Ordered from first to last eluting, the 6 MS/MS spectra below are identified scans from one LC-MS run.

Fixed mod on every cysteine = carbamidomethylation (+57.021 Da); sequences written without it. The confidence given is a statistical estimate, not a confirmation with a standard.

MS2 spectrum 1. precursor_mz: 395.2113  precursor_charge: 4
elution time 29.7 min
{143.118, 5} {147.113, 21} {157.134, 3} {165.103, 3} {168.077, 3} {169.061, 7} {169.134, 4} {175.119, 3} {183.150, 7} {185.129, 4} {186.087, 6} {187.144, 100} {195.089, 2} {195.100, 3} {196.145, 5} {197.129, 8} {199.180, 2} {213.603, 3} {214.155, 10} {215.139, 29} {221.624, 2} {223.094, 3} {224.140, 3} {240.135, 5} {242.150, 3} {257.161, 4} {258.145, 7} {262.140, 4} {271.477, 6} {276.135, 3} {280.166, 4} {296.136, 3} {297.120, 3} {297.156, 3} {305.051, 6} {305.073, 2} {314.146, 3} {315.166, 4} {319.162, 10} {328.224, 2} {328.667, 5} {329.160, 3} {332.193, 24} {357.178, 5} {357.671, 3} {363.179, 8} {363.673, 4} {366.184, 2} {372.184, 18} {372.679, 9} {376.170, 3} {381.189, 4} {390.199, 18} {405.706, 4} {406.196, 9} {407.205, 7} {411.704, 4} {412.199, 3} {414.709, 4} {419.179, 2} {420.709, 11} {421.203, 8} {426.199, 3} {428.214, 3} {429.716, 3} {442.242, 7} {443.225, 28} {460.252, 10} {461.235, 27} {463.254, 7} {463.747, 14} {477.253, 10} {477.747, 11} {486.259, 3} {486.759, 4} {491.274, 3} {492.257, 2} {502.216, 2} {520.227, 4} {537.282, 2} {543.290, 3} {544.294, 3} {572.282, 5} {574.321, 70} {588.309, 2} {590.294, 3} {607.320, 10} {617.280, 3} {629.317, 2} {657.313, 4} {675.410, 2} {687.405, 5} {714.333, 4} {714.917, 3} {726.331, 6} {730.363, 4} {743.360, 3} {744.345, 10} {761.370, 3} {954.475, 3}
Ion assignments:
ion	m/z
y_1 +K	147.113
y_3 +GQ	332.193
y_4 +Q	460.252
y_5 +F	607.320
b_2 +QI	242.150
b_5 +TGH	537.282
b_7 +HS	761.370
b_7 2+	381.189
b_8 2+ +P	429.716
b_9 2+ +L	486.259
y_2-H2O	257.161
y_2-NH3	258.145
y_3-NH3	315.166
y_4-H2O	442.242
y_4-NH3	443.225
y_5-NH3	590.294
b_2-H2O	224.140
b_6-NH3	657.313
b_6-H2O 2+	328.667
b_6-NH3 2+	329.160
b_7-H2O	743.360
b_7-NH3	744.345
b_7-H2O 2+	372.184
b_7-NH3 2+	372.679
b_8-H2O 2+	420.709
b_8-NH3 2+	421.203
b_9-NH3	954.475
b_9-H2O 2+	477.253
b_9-NH3 2+	477.747
a_2	214.155
int. TGH	296.136
int. QGQ	314.146
int. GHHS	419.179
int. PLFQG	543.290
b_9 2+ M+1	486.759
Interpretation: QITGHHSPLFQGQK
Estimated probability: 99%

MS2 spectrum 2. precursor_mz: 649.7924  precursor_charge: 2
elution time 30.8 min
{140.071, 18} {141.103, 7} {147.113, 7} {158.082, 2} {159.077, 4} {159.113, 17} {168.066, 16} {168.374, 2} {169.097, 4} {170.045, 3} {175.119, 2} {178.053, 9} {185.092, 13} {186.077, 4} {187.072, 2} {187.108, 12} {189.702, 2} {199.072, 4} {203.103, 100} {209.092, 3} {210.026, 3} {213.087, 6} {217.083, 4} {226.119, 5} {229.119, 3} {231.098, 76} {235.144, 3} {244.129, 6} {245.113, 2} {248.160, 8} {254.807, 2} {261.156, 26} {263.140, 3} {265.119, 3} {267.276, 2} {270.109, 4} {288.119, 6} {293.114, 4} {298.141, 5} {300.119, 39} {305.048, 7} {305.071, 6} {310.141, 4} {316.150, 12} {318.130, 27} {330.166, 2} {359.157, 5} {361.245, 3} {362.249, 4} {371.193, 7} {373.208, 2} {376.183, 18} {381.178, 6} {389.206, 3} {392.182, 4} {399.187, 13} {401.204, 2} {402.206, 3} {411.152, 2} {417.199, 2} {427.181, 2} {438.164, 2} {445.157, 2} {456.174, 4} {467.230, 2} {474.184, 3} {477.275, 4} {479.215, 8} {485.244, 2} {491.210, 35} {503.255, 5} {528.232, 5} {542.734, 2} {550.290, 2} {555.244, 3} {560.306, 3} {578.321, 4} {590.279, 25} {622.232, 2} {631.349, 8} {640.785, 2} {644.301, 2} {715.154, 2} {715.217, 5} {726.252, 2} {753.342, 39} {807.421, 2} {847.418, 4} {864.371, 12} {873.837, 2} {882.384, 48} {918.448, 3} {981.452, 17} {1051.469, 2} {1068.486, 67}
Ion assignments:
ion	m/z
y_1 +K	147.113
y_2 +N	261.156
y_3 +D	376.183
y_4 +D	491.210
y_5 +V	590.279
y_6 +Y	753.342
y_7 +E	882.384
y_8 +V	981.452
y_9 +S	1068.486
b_2 +TE	231.098
b_3 +S	318.130
b_4 +V	417.199
y_2-NH3	244.129
y_3-NH3	359.157
y_4-NH3	474.184
y_7-H2O	864.371
y_9-NH3	1051.469
b_2-H2O	213.087
b_3-H2O	300.119
b_4-H2O	399.187
b_5-H2O	528.232
a_2	203.103
a_4	389.206
prec-H2O 2+	640.785
int. SV-CO	159.113
int. SV-H2O	169.097
int. SV	187.108
int. ES-H2O	199.072
int. ES	217.083
int. VE	229.119
int. YV-CO	235.144
int. YV	263.140
int. EY-CO	265.119
int. EY	293.114
int. ESV-H2O	298.141
int. ESV	316.150
int. VEY	392.182
int. SVEY	479.215
Interpretation: TESVEYVDDNK
Estimated probability: 99%

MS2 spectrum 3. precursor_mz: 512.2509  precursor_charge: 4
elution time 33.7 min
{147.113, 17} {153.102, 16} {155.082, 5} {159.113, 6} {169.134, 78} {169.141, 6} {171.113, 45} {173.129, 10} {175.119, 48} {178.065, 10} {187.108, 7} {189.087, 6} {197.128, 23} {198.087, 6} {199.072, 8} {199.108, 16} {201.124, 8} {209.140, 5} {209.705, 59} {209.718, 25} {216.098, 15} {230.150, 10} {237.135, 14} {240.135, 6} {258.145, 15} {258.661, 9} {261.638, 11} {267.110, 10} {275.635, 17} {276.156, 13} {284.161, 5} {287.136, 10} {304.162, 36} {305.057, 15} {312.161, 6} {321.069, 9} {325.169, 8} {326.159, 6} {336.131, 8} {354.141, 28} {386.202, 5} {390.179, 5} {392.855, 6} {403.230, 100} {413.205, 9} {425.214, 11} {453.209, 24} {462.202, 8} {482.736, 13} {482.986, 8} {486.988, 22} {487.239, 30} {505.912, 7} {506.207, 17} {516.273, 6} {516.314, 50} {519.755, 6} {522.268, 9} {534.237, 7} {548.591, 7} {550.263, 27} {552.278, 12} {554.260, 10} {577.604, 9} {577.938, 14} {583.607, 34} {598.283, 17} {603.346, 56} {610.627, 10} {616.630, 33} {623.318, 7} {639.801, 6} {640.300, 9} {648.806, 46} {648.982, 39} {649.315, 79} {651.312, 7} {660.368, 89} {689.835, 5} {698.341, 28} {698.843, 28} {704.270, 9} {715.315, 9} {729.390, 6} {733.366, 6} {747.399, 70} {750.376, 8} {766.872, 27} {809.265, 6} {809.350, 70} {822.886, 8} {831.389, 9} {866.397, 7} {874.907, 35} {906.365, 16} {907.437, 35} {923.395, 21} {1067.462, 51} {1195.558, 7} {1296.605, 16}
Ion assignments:
ion	m/z
y_1 +R	175.119
y_2 +E	304.162
y_3 +V	403.230
y_4 +L	516.314
y_4 2+	258.661
y_5 +S	603.346
y_6 +G	660.368
y_7 +S	747.399
y_8 +C	907.437
y_9 +C	1067.462
y_9 2+	534.237
y_10 +K	1195.558
y_10 2+	598.283
y_11 +T	1296.605
y_11 2+	648.806
y_12 2+ +V	698.341
y_13 2+ +H	766.872
y_14 2+ +E	831.389
y_15 2+ +S	874.907
y_15 3+	583.607
y_16 3+ +V	616.630
y_17 3+ +P	648.982
y_17 4+	486.988
b_2 +TP	199.108
b_6	651.312
b_6 2+	326.159
b_7 +V	750.376
b_15 3+	548.591
y_2-NH3	287.136
y_3-NH3	386.202
y_7-H2O	729.390
y_11-H2O 2+	639.801
y_14-NH3 2+	822.886
y_15-NH3 2+	866.397
a_2	171.113
a_6	623.318
int. VS-CO	159.113
int. PV-CO	169.134
int. VT-CO	173.129
int. VS	187.108
int. PV	197.128
int. VT	201.124
int. HV-CO	209.140
int. TK	230.150
int. HV	237.135
int. GSL-H2O	240.135
int. GSL	258.145
int. EH	267.110
int. PVS	284.161
int. CC	321.069
int. SEH-H2O	336.131
int. SEH	354.141
int. TKC	390.179
int. PVSE	413.205
int. VSEH	453.209
int. PVSEH	550.263
y_17 4+ M+1	487.239
y_11-H2O 2+ M+1	640.300
y_17 3+ M+1	649.315
y_12 2+ M+1	698.843
Interpretation: TPVSEHVTKCCSGSLVER
Estimated probability: 99%

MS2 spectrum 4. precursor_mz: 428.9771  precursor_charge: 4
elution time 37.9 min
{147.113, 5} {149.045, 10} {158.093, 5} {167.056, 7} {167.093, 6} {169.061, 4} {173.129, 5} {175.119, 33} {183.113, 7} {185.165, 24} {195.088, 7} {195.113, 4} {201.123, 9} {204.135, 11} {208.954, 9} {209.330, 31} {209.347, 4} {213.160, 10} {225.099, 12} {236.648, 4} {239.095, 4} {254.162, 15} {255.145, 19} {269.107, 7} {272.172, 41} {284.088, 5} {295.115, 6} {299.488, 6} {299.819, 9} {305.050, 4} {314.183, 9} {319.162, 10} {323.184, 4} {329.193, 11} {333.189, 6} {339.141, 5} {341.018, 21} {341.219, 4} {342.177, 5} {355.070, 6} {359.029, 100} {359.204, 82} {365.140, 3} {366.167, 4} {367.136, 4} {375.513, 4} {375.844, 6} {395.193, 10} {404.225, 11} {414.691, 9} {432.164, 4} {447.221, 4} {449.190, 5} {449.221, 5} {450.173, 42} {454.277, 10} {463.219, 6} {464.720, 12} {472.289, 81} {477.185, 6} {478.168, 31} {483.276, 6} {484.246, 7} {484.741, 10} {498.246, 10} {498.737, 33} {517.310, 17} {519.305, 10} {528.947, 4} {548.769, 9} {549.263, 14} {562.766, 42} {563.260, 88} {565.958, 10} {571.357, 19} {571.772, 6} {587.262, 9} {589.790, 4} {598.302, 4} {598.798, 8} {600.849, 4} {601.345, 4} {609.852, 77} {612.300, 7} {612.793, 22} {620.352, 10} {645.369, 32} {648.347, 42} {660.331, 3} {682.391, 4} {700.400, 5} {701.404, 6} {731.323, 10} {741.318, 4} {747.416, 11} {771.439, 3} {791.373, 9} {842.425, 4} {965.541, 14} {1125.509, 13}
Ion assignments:
ion	m/z
y_1 +R	175.119
y_2 +P	272.172
y_3 +S	359.204
y_4 +L	472.289
y_4 2+	236.648
y_5 +V	571.357
y_6 +E	700.400
y_7 +A	771.439
y_9 +PP	965.541
y_9 2+	483.276
y_11 2+ +PR	609.852
y_15 3+	528.947
b_11 2+	571.772
y_2-H2O	254.162
y_2-NH3	255.145
y_3-NH3	342.177
y_4-H2O	454.277
y_6-H2O	682.391
y_11-H2O 2+	600.849
y_11-NH3 2+	601.345
b_2-NH3	169.061
b_3-NH3	284.088
b_5-H2O	477.185
b_5-NH3	478.168
b_5-H2O 2+	239.095
b_7-NH3	731.323
b_7-NH3 2+	366.167
b_8-NH3 2+	414.691
b_9-NH3 2+	463.219
b_10-H2O 2+	498.246
b_10-NH3 2+	498.737
b_11-NH3	1125.509
b_11-H2O 2+	562.766
b_11-NH3 2+	563.260
b_12-H2O 2+	612.300
b_12-NH3 2+	612.793
a_2	158.093
int. GH-CO	167.093
int. LS-CO	173.129
int. LS-H2O	183.113
int. VL-CO	185.165
int. GH	195.088
int. PP	195.113
int. LS	201.123
int. VL	213.160
int. GDGH	367.136
int. PPAE	395.193
int. PRPPA	519.305
int. PRPPAE	648.347
Interpretation: QGDGHPRPPAEVLSPR
Estimated probability: 99%

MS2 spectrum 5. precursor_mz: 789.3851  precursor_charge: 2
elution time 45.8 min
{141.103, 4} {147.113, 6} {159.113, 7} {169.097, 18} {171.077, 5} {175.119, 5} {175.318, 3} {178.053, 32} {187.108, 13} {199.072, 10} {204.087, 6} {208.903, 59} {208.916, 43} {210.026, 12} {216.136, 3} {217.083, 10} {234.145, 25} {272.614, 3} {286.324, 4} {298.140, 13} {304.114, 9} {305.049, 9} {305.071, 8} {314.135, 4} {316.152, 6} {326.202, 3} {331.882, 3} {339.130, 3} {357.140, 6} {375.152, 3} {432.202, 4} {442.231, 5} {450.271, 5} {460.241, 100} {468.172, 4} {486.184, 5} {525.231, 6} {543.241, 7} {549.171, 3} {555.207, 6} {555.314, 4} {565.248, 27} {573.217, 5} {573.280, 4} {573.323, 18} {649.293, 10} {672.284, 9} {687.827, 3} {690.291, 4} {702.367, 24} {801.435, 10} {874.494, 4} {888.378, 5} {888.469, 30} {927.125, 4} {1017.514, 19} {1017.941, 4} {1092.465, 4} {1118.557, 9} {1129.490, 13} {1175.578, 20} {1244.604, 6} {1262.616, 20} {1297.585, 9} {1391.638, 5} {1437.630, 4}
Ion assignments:
ion	m/z
y_1 +K	147.113
y_2 +S	234.145
y_4 +PE	460.241
y_5 +L	573.323
y_6 +E	702.367
y_7 +V	801.435
y_8 +S	888.469
y_9 +E	1017.514
y_10 +T	1118.557
y_11 +G	1175.578
y_12 +S	1262.616
b_2 +VS	187.108
b_3 +E	316.152
b_7	690.291
y_2-H2O	216.136
y_4-H2O	442.231
y_5-H2O	555.314
y_12-H2O	1244.604
b_2-H2O	169.097
b_3-H2O	298.140
b_6-H2O	543.241
b_7-H2O	672.284
a_2	159.113
int. SE-H2O	199.072
int. SE	217.083
int. SES	304.114
int. PES	314.135
int. ESGT	375.152
Interpretation: VSESGTESVELPESK
Estimated probability: 99%

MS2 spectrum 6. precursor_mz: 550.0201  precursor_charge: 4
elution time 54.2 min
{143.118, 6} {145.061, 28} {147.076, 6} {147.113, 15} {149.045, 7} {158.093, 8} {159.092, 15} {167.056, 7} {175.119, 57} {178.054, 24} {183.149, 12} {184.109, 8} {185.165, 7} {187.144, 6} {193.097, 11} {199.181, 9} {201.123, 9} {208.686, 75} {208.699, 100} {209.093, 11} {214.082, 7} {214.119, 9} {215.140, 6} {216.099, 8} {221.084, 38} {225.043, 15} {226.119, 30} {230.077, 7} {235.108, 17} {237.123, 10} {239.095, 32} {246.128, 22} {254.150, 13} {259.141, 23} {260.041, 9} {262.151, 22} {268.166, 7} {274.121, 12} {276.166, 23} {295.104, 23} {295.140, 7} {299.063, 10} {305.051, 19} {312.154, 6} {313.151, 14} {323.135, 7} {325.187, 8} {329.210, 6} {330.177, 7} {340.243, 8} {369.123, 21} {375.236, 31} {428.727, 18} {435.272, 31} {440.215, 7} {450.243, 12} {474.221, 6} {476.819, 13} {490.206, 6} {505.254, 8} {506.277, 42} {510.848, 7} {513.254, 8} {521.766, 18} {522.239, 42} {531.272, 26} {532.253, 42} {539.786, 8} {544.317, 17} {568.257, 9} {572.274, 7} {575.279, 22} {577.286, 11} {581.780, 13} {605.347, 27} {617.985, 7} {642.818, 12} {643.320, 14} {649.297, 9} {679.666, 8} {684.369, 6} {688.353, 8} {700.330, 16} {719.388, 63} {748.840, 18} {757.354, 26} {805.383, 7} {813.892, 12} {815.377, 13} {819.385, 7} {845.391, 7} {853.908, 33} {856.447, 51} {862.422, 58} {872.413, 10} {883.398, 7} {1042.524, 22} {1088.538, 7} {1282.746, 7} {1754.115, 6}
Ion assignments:
ion	m/z
y_1 +R	175.119
y_2 +S	262.151
y_3 +I	375.236
y_4 +M	506.277
y_5 +V	605.347
y_6 +N	719.388
y_7 +H	856.447
y_7 2+	428.727
y_8 +W	1042.524
y_8 2+	521.766
y_10 2+ +NQ	642.818
y_11 2+ +D	700.330
y_12 2+ +N	757.354
y_13 2+ +L	813.892
y_14 2+ +P	862.422
y_14 3+	575.279
y_15 3+ +K	617.985
b_2 +GS	145.061
b_7	684.369
y_1-NH3	158.093
y_8-NH3 2+	513.254
y_9-NH3 2+	577.286
y_12-NH3 2+	748.840
y_13-NH3 2+	805.383
y_14-NH3 2+	853.908
b_3-H2O	214.082
int. PLN	325.187
int. SNK	330.177
int. PLND	440.215
imm(W)	159.092
y_10 2+ M+1	643.320
Interpretation: GSSNKPLNDNQWHNVMISR
Estimated probability: 99%

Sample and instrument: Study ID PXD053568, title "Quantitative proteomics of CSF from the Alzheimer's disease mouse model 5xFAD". The specimen is from Mus musculus. The study tests how amyloid pathology in the 5xFAD Alzheimer's disease mouse model changes the cerebrospinal fluid proteome, using an improved CSF collection method. CSF from 7-month-old 5xFAD mice and wild-type littermates (n = 5 each) was analysed by label-free LC-MS/MS with both data-dependent and data-independent acquisition. Recorded for this sample: material: cerebrospinal fluid. Digestion protease: trypsin. Acquisition details: instrument Q Exactive HF, fragmentation HCD.